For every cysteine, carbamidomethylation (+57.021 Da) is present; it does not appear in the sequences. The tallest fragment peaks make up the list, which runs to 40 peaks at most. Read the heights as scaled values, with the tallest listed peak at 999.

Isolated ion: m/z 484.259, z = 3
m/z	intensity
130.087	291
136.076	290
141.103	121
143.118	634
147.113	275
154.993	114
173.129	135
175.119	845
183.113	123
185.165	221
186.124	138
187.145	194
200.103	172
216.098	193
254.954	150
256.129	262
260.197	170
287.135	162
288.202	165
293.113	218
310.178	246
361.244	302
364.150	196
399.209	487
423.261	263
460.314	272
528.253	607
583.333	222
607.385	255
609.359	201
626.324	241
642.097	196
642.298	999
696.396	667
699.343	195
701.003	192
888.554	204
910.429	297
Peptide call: RNQENISSVLYK
How sure: 99%
Not ruled out: none
Modified residues: none; Chemical formula: C62H103N19O21; Intensity explained: 40%; Cleavages seen: 8 of 11; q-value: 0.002; Source protein: Nebulin (Neb, A0A571BF58); Organism: Mus musculus; Precursor neutral mass: 1449.755 Da; Order not fixed by the main ion series: R1-Q3, S8-V9
Assignments: 130.087 [y1-NH3], 136.076 [Y immonium], 147.113 [y1], 310.178 [y2], 399.209 [b3], 423.261 [y3], 528.253 [b4], 609.359 [y5], 642.298 [b5], 696.396 [y6]

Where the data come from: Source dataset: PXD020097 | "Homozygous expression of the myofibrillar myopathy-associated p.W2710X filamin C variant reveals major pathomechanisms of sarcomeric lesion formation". Taxon: Mus musculus. Sample conditions: material: soleus muscle fiber sarcoplasm, laser-microdissected; extract: tryptic digest. For digestion, trypsin was used. Acquired on Q Exactive.